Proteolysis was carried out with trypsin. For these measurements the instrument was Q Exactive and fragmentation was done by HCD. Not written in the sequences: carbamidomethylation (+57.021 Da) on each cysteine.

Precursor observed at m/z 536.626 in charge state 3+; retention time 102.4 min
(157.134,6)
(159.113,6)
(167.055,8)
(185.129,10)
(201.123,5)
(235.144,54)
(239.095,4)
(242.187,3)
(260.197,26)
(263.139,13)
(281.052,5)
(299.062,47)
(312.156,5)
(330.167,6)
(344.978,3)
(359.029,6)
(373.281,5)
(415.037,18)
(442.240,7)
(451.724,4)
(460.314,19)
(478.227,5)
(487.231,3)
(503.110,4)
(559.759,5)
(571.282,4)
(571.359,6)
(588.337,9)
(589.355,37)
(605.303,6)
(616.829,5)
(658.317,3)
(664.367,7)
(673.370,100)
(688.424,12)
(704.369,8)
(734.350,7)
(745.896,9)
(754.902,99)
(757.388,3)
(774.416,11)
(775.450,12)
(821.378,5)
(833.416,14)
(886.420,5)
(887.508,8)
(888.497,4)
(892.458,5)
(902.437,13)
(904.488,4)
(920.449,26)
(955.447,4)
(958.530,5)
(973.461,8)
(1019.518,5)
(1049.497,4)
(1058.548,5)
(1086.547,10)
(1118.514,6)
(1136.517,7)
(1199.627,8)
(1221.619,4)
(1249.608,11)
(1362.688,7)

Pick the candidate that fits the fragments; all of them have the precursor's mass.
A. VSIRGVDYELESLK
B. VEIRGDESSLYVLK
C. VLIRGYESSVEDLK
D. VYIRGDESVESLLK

VYIRGDESVESLLK (D). b and y ions that find a matching peak: 4 for A, 7 for B, 2 for C and 13 for D.

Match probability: 99%
Interpreted peaks: 260.197 is y2+ | 373.281 is y3+ | 460.314 is y4+ | 688.424 is y6+ | 775.450 is y7+ | 616.829 is y11++ | 673.370 is y12++ | 754.902 is y13++ | 263.139 is b2+ | 704.369 is b6+ | 833.416 is b7+ | 920.449 is b8+ | 1019.518 is b9+ | 242.187 is y2-H2O+ | 664.367 is y12-H2O++ | 745.896 is y13-H2O++ | 902.437 is b8-H2O+ | 451.724 is b8-H2O++ | 235.144 is a2+ | 892.458 is a8+ | 201.123 is internal-SL | 312.156 is internal-ESL-H2O | 330.167 is internal-ESL | 442.240 is internal-IRGD